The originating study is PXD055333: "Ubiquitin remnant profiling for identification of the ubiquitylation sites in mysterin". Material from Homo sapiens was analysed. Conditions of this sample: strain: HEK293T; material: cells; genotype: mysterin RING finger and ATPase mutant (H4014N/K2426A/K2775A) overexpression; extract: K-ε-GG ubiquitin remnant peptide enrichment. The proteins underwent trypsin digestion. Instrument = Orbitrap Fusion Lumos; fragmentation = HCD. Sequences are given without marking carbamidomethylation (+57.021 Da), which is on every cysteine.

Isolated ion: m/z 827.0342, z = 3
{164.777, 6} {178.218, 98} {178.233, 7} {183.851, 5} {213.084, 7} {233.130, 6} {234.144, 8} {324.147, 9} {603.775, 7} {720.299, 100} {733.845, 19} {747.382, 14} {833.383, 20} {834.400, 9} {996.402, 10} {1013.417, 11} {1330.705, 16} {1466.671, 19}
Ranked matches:
#1 DPSQIDNNEPYMK[GG]IPCNDSK [0.90]
Calculated mass: 2478.0791 Da
Mass error: +0.7 ppm
Matched intensity: 58%
Protein match: Eukaryotic translation initiation factor 3 subunit I (EIF3I, Q13347)
Taxon: Homo sapiens
Observed mass: 2478.081 Da
Order not shown by the fragments: D1-P2, S3-E9, P10-Y11, M12-K13, P15-D18, S19-K20
Fragment ions: 213.084 (b2) | 234.144 (y2) | 603.775 (y9²⁺) | 720.299 (y6) | 733.845 (y11²⁺) | 747.382 (internal-PYMK[GG]I) | 833.383 (y7) | 996.402 (b9-NH3) | 1013.417 (b9) | 1466.671 (y11)